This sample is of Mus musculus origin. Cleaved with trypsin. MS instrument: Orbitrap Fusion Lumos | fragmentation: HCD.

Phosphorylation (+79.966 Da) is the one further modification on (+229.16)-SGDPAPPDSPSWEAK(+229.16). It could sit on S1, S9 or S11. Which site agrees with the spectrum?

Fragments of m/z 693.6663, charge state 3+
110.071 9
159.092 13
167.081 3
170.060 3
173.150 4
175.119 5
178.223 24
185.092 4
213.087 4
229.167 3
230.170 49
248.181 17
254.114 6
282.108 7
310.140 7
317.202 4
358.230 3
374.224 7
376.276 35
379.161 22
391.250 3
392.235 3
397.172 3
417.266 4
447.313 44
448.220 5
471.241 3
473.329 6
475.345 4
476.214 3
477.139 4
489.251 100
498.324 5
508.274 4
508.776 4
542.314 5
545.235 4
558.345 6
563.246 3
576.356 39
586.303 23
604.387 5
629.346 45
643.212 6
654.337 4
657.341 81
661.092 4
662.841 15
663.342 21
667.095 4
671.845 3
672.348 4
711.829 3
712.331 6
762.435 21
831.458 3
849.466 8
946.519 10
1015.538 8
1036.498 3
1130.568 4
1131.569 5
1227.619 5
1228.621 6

y(5) at 849.466 and y(6) at 946.519 can be matched with the modification on S9, but not with it on S11. Looking at b(3) at 489.251, b(4) at 586.303 and b(5) at 657.341, the match is with S9, not with S1. The modified site is S9, giving (+229.16)-SGDPAPPDS(+79.97)PSWEAK(+229.16).

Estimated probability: 99%
Peak assignments:
- 376.276: y(1) +K(+229.16)
- 447.313: y(2) +A
- 576.356: y(3) +E
- 762.435: y(4) +W
- 849.466: y(5) +S
- 946.519: y(6) +P
- 711.829: y(10)^2+
- 317.202: b(1) +(+229.16)-S
- 374.224: b(2) +G
- 489.251: b(3) +D
- 586.303: b(4) +P
- 657.341: b(5) +A
- 558.345: y(3)-18
- 831.458: y(5)-18
- 1015.538: y(7)-98
- 508.274: y(7)-98^2+
- 1130.568: y(8)-98
- 1227.619: y(9)-98
- 662.841: y(10)-98^2+
- 471.241: b(3)-18
- 629.346: a(5)
- 167.081: int PS-18
- 185.092: int PS
- 213.087: int DP
- 310.140: int PPD
- 477.139: int PPDS(+79.97)
- 159.092: W immonium
- 230.170: tag ion
- 508.776: y(7)-98^2+ M+1
- 663.342: y(10)-98^2+ M+1
- 1131.569: y(8)-98 M+1
- 1228.621: y(9)-98 M+1